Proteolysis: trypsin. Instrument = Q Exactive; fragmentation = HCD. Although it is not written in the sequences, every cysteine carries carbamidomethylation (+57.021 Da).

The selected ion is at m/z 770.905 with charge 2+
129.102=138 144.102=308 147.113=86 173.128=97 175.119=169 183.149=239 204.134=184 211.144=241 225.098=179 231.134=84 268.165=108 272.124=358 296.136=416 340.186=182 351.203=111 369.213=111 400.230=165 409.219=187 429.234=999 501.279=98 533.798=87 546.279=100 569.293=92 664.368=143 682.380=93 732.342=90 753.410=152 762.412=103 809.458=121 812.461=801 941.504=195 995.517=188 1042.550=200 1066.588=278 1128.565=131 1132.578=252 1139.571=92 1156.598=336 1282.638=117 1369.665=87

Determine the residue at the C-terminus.
Lysine (K)

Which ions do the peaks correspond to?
[(147.113, "y1 +K"), (351.203, "y3 +GF"), (809.458, "y7"), (995.517, "y9 +GE"), (1132.578, "y10 +H"), (225.098, "b2 +SH"), (296.136, "b3 +A"), (409.219, "b4 +I"), (546.279, "b5 +H"), (732.342, "b7 +GE"), (129.102, "y1-H2O"), (340.186, "int EPI")]

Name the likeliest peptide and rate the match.
- SHAIHGEPITFGFK [good, 90%]

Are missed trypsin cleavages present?
No.

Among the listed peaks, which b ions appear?
b2, b3, b4, b5 and b7.

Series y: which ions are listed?
y1, y3, y7, y9 and y10.